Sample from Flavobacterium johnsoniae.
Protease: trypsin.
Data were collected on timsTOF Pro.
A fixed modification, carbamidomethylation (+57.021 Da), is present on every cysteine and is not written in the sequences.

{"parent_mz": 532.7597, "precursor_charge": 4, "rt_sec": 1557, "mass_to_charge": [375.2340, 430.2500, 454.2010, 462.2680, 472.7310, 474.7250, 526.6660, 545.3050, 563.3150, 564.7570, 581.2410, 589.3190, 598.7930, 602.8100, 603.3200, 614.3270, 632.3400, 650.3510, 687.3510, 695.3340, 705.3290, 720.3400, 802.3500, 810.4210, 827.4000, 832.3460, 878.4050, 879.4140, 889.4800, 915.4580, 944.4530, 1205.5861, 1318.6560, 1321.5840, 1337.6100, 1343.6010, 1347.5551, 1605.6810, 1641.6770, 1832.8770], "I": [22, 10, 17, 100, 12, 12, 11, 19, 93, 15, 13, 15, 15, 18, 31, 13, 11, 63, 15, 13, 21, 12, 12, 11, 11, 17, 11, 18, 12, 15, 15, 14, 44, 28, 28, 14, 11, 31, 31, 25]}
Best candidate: LFILHADHEQNCSTSTVR
Assignment confidence: fairly confident, 90%
Lower-ranked matches: none
Mods: only the fixed ones
Intensity explained: 43%
Cleavages seen: 6 of 17
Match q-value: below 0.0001
Observed mass: 2127.010 Da
Order taken from the database: L1-Q10, T16-R18
Peak labels: y3 (375.2340); y4 (462.2680); y5 (563.3150); y6 (650.3510); b10(2+) (602.8100); b11 (1318.6560); y5-H2O (545.3050); y6-H2O (632.3400); y8-NH3(2+) (454.2010)